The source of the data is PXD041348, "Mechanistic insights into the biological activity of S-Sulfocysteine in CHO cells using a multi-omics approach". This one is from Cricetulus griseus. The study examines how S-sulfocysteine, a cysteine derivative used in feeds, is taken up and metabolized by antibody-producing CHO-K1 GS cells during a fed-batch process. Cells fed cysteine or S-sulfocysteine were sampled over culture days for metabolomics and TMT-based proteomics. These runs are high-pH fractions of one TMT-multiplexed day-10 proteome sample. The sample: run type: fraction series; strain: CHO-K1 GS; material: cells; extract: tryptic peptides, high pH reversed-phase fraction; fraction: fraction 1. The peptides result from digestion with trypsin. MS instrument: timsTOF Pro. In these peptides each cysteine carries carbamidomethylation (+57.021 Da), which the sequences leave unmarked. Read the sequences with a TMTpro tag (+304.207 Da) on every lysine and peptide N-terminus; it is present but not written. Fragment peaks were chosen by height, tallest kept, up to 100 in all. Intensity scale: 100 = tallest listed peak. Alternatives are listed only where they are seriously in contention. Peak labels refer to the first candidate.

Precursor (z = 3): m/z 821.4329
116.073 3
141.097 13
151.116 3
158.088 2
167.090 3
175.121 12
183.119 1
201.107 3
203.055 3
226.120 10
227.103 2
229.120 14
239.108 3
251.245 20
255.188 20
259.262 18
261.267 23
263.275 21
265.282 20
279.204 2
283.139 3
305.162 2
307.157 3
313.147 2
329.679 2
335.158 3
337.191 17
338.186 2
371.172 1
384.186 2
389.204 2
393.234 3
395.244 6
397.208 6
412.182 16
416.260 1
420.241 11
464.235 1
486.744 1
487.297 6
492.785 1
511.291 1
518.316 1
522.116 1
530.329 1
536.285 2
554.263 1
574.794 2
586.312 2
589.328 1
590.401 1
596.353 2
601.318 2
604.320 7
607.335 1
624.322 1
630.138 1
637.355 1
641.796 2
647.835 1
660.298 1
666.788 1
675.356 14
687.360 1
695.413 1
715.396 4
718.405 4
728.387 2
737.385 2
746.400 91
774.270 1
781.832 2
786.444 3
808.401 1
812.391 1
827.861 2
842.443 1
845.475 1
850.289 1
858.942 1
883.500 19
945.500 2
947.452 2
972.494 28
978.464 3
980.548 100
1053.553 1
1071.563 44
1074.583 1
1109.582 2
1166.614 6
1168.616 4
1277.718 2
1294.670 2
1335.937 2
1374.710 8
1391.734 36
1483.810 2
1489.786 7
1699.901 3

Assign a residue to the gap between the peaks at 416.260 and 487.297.
Subtraction gives 71.037, which matches the residue mass of alanine (A) (71.037).

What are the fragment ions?
y1 at 175.121, y3 at 416.260, y4 at 487.297, y6 at 715.396, y7 at 786.444, y8 at 883.500, y9 at 980.548, y10 at 1109.582, y11 at 1166.614, y12 at 1294.670, y12²⁺ at 647.835, y13 at 1391.734, y16²⁺ at 858.942, b1 at 420.241, b3 at 604.320, b4 at 675.356, b5 at 746.400, b7 at 972.494, b8 at 1071.563, b9 at 1168.616, y13-NH3 at 1374.710, y13-H2O²⁺ at 687.360, y14-NH3²⁺ at 737.385, b3-H2O at 586.312, b5-H2O at 728.387, b8-H2O at 1053.553, a5 at 718.405, int PQ at 226.120, int PE at 227.103, int PQG at 283.139, int APEV at 397.208, int PQGE at 412.182

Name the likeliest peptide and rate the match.
  DPSAAPEVPQGEPPALDALQR (secure, 99%)

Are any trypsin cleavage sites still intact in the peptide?
None.

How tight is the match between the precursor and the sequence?
With a calculated m/z of 821.4331, the error comes to -0.2 ppm.

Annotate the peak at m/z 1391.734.
The ion at m/z 1391.734 is y13, corresponding to the last 13 residues (PQGEPPALDALQR), charge 1+.